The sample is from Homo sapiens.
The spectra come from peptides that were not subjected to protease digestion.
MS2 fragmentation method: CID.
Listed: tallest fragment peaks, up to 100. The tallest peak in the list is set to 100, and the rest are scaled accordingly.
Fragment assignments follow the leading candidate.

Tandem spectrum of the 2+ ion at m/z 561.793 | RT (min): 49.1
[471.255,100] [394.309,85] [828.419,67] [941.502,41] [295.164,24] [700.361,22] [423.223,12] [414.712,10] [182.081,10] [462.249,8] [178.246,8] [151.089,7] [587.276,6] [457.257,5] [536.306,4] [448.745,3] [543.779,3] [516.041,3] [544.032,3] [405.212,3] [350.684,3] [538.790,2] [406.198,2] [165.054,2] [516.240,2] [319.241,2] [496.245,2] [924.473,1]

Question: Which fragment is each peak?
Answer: 182.08 [y1] | 295.16 [y2] | 350.68 [b6^2] | 405.21 [y3-18] | 406.20 [y3-17] | 414.71 [b7^2] | 423.22 [y3] | 462.25 [b8-18^2] | 471.26 [b8^2] | 516.24 [b4] | 536.31 [y4] | 587.28 [b5] | 700.36 [b6] | 828.42 [b7] | 924.47 [b8-17] | 941.50 [b8]

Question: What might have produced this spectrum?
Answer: RTEEALQLY, probability 0.99

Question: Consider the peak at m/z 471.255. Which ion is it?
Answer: m/z 471.255 represents b8^2, namely the first 8 residues (RTEEALQL), charge 2+.